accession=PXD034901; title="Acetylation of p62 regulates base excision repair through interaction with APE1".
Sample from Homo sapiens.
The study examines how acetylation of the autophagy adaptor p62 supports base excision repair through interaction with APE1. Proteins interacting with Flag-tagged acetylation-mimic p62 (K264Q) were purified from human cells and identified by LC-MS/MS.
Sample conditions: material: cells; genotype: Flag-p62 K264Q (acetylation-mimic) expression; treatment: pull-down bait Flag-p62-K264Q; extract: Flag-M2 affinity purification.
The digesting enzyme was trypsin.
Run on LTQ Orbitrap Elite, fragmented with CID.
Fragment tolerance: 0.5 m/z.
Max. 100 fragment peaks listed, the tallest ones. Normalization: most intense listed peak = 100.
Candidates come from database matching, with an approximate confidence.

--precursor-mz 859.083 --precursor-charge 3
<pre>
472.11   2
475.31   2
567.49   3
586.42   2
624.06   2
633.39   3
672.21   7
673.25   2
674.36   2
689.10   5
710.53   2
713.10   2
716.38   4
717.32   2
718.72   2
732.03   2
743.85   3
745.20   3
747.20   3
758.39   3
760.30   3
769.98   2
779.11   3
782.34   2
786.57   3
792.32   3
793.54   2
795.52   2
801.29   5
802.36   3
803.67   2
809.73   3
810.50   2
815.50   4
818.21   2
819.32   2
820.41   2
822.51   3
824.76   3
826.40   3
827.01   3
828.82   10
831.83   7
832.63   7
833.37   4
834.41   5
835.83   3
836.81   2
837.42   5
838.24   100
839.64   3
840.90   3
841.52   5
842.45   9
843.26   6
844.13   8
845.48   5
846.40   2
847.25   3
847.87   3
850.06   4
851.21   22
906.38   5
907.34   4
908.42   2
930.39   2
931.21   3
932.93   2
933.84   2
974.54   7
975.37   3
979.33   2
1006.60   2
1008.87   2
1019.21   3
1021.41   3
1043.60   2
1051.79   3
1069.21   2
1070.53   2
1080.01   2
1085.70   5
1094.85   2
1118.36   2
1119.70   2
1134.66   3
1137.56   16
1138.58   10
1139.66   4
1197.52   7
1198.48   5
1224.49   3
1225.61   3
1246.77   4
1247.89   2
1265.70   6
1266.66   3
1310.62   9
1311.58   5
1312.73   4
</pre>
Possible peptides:
1. [Formyl]-SRAEAESM[Oxidation]YQIKYEELQSLAGK	75%
2. S[Formyl]RAEAESM[Oxidation]YQIKYEELQSLAGK	5%
3. none of these	20%
Neutral mass: 2574.227 Da
Fragment assignments (top candidate): 475.31 [y5], 633.39 [y11++], 716.38 [y7], 717.32 [y7 M+1], 845.48 [y8], 846.40 [y8 M+1], 906.38 [b8], 974.54 [y9], 975.37 [y9 M+1], 1137.56 [y10], 1138.58 [y10 M+1], 1197.52 [b10], 1198.48 [b10 M+1], 1265.70 [y11], 1266.66 [y11 M+1], 1310.62 [b11], 1311.58 [b11 M+1]